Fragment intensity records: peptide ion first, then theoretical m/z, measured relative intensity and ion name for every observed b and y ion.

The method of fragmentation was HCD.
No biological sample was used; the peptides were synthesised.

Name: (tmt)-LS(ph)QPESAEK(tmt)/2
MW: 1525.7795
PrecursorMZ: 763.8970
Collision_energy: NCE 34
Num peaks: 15
343.254 58 b1
376.276 45 y1
445.245 4 y6^2
505.318 19 y2
510.253 10 b2
576.355 16 y3
638.311 6 b3
663.387 32 y4
735.364 2 b4
792.430 7 y5
864.407 4 b5
889.483 100 y6
1017.541 18 y7
1151.518 3 b8
1184.540 4 y8

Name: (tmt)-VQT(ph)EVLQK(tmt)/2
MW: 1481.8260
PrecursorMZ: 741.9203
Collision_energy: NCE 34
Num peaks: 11
329.239 80 b1
376.276 100 y1
457.297 63 b2
504.334 46 y2
617.418 56 y3
716.487 38 y4
767.354 7 b4
845.529 51 y5
866.422 17 b5
979.506 8 b6
1107.565 11 b7

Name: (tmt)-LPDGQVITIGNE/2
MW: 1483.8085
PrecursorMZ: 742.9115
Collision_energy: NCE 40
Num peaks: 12
148.060 8 y1
262.103 9 y2
319.125 5 y3
343.254 44 b1
432.209 2 y4
440.307 1 b2
555.334 28 b3
612.355 12 b4
740.414 100 b5
839.482 50 b6
952.567 10 b7
1053.614 6 b8